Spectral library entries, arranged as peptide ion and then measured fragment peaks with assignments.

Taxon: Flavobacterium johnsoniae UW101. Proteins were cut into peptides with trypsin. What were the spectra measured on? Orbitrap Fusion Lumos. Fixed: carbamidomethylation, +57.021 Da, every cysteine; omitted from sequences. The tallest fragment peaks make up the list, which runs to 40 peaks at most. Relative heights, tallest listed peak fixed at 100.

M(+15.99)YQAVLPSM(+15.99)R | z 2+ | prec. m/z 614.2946
129.101 10
136.075 5 immonium Y
175.118 11 y1
219.112 32
247.107 11 b2-CH4SO
283.110 81 a2
292.128 5 int YQ
299.170 6 int QAV
311.105 29 b2
373.148 8
375.164 30 b3-CH4SO
391.159 10
421.152 6 b3-H2O
425.212 13
439.162 58 b3
442.238 72 y4-CH4SO
446.202 15 b4-CH4SO
450.240 7 y8-H2O 2+
489.210 7 y4-NH3
506.236 78 y4
508.236 6
510.199 28 b4
541.782 8
555.322 62 y5-CH4SO
581.272 6 a5
609.267 8 b5
619.320 52 y5
654.390 55 y6-CH4SO
718.386 38 y6
725.425 100 y7-CH4SO
789.424 49 y7
836.458 19
853.483 69 y8-CH4SO
900.458 9 y8-NH3
917.481 29 y8
1016.545 12 y9-CH4SO
1026.530 12
1080.545 5 y9
1090.529 6
1091.529 6
How sure: 0.99

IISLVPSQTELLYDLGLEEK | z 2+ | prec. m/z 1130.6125
173.127 10 int IS-CO
185.164 7 int LV-CO
199.179 35 a2
201.122 31 int IS
213.159 10 int LV
227.174 44 b2
276.154 8 y2
295.139 14 int PSQ-H2O
296.195 100 b3-H2O
300.190 40 int SLV
313.149 14 int PSQ
314.206 59 b3
381.284 13
385.279 13
387.186 8 y3-H2O
395.263 11
396.186 7
399.295 14 a4
405.195 10 y3
409.279 40 b4-H2O
413.274 27 int ISLV
414.196 10 int PSQT
427.289 9 b4
525.227 10
543.239 22 int PSQTE
575.300 22 y5
638.311 12
656.322 21 int PSQTEL
688.384 37 y6
751.392 9
769.404 18
803.411 26 y7
932.464 8
966.472 33 y8
1047.492 16
1079.555 28 y9
1192.638 13 y10
1321.672 6 y11
1422.729 11 y12
1734.868 42 y15
How sure: 0.99